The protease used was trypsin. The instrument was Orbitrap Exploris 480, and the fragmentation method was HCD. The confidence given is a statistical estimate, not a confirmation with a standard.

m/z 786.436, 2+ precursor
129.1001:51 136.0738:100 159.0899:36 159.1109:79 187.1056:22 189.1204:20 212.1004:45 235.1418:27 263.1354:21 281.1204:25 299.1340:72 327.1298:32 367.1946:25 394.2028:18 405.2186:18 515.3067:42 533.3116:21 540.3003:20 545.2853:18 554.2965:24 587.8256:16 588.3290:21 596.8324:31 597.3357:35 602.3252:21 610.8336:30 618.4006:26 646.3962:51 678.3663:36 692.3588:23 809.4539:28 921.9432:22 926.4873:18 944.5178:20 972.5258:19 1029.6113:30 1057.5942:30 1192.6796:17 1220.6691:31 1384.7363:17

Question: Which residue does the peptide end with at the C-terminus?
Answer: Alanine [A].

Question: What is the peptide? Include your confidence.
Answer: RTFKLPNSIYYVA
Probability: 0.99

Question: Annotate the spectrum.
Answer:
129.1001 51 unknown
136.0738 100 immonium Y
159.0899 36 unknown
159.1109 79 unknown
187.1056 22 unknown
189.1204 20 y2
212.1004 45 unknown
235.1418 27 unknown
263.1354 21 unknown
281.1204 25 unknown
299.1340 72 unknown
327.1298 32 unknown
367.1946 25 unknown
394.2028 18 unknown
405.2186 18 b3
515.3067 42 b4-H2O
533.3116 21 b4
540.3003 20 unknown
545.2853 18 unknown
554.2965 24 unknown
587.8256 16 unknown
588.3290 21 unknown
596.8324 31 unknown
597.3357 35 unknown
602.3252 21 b10-NH3++
610.8336 30 b10++
618.4006 26 a5
646.3962 51 b5
678.3663 36 unknown
692.3588 23 b11++
809.4539 28 unknown
921.9432 22 unknown
926.4873 18 unknown
944.5178 20 b8
972.5258 19 unknown
1029.6113 30 a9
1057.5942 30 b9
1192.6796 17 unknown
1220.6691 31 b10
1384.7363 17 unknown